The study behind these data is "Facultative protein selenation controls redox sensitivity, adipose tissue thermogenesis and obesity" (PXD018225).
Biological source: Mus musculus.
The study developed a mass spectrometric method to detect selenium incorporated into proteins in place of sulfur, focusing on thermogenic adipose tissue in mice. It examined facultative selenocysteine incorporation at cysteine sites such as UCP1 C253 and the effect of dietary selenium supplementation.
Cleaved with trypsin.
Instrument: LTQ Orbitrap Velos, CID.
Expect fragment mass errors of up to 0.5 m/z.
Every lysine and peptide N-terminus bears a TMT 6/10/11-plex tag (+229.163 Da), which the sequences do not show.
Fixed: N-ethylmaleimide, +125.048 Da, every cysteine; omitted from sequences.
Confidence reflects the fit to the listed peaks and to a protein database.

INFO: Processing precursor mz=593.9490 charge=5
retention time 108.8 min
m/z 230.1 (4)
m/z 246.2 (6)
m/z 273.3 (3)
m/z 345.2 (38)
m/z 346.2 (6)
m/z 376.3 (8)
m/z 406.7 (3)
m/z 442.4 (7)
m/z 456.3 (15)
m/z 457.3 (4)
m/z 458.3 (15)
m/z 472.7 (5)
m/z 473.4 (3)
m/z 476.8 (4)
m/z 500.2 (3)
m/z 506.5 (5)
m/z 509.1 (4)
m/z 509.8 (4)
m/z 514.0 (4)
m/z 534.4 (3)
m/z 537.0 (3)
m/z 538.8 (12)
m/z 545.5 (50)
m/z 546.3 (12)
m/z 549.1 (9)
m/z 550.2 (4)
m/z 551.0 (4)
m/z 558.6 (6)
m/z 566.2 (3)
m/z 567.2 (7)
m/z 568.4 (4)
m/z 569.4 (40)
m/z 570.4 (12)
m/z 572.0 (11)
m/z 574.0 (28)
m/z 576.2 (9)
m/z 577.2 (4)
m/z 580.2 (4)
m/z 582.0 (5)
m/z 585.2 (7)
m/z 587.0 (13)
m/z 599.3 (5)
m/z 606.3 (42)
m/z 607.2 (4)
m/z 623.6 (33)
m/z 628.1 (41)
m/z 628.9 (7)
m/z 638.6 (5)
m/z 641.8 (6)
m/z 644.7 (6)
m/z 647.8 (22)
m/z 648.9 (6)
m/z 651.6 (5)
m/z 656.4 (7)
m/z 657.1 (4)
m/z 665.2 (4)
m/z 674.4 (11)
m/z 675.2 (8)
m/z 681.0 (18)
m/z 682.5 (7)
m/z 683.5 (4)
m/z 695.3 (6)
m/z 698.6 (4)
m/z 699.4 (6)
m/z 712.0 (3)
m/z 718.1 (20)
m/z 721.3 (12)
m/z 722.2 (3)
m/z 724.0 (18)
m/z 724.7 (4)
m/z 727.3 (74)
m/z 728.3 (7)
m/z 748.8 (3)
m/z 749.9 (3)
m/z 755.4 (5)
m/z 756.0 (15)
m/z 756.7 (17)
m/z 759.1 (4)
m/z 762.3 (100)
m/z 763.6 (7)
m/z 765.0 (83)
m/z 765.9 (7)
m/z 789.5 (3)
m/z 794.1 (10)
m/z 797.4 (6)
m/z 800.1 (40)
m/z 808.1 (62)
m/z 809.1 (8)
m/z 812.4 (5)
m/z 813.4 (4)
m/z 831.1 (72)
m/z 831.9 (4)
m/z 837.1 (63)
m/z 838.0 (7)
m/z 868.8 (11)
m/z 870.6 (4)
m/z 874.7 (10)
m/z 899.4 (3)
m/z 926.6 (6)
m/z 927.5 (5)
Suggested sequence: LLILDEVHLLHEDRGPVLESIVAR (near certain)
Mods: only the fixed ones; Precursor mass error: +4.1 ppm; Bond coverage: 11 of 23; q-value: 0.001; Source protein: Activating signal cointegrator 1 complex subunit 3 (Ascc3, E9PZJ8); Residues: 608-631; Species: Mus musculus; Neutral mass: 2964.709 Da
Labelled peaks: y2 246.2, y3 345.2, y4 458.3, y5 545.5, y6 674.4, y18+++ 681.0, y19+++ 724.0, y20+++ 762.3, y21+++ 800.1, b2 456.3, b3 569.4, b4 682.5, b5 797.4, b6 926.6, b17+++ 727.3, b18+++ 765.0, b19+++ 808.1, b21+++ 874.7, y13++ or b17-H2O+++ 721.3, b20+++ or y15-H2O++ 837.1, b2 13C 457.3, y5 13C 546.3, b3 13C 570.4, b4 13C 683.5